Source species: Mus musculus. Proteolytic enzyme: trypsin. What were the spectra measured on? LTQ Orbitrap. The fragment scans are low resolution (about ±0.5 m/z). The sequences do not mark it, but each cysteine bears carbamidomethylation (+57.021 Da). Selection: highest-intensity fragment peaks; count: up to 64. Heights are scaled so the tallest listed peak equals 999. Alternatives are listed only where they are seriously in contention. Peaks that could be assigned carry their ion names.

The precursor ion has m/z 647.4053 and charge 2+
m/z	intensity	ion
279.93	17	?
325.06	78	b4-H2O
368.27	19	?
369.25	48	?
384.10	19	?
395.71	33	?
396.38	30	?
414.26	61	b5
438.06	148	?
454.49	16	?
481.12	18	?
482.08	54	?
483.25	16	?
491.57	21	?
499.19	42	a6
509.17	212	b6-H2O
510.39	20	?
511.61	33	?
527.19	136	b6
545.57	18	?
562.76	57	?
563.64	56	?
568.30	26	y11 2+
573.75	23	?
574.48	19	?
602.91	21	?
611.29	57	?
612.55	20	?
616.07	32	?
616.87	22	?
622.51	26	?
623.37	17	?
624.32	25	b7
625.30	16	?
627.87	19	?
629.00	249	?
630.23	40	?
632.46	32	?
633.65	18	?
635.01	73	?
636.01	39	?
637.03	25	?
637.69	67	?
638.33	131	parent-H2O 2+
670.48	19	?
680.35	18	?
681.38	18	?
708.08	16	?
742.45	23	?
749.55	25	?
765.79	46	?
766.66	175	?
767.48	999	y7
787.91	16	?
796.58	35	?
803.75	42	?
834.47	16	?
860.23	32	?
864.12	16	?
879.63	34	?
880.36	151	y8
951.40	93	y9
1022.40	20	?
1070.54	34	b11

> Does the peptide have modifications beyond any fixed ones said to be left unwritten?
Yes, the following: a heavy SILAC label on K13.

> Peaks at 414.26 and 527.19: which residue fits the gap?
The distance between the peaks is 112.93, which fits the residue mass of leucine or isoleucine (L/I), 113.08.

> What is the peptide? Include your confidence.
1) ASLAALPPLHVAK[Label:13C(6)]: 99%

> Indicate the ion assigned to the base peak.
The peak at m/z 767.48 is y7: the last 7 residues (PPLHVAK), charge 1+.

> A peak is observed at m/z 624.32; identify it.
m/z 624.32: b7, the first 7 residues (ASLAALP), charge 1+.

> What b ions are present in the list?
b5, b6, b7 and b11.